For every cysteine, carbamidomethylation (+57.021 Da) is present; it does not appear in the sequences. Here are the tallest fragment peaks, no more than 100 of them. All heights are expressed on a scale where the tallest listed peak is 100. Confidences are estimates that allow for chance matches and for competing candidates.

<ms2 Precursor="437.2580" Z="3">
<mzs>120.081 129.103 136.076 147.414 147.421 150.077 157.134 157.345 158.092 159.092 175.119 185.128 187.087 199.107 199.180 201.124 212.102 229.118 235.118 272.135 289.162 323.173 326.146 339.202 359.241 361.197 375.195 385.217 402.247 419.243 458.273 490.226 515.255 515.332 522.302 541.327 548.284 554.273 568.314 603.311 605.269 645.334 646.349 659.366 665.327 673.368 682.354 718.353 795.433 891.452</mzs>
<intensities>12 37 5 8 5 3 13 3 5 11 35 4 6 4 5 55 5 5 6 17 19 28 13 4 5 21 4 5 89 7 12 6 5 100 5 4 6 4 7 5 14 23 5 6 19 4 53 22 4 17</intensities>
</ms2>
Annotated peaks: y1 +R 175.12, y2 +N 289.16, y3 +I 402.25, y4 +L 515.33, y9(2+) 541.33, b2 +DL 229.12, b5 +KPN 568.31, b6 +N 682.35, b7 +L 795.43, y1-NH3 158.09, y2-NH3 272.14, y3-NH3 385.22, b3-H2O 339.20, b6-NH3 665.33, a2 201.12, internal PN 212.10, internal PNN 326.15
Plausible peptides:
  DLKPNNLLINR 0.99
Modifications: none
Share of listed intensity explained: 58%
Bonds covered: 7 of 10
Residues whose order the peaks leave open: D1-L2, K3-N5

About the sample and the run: The study covers Spodoptera frugiperda and Trichoplusia ni. Experimental condition: strain: High Five; material: cells; extract: tryptic peptides, high pH reversed-phase prefractionated; method: MaxQuant Andromeda peak list, HCD FTMS. enzyme=trypsin. Charge deconvolution was applied to those fragments whose charge was readable.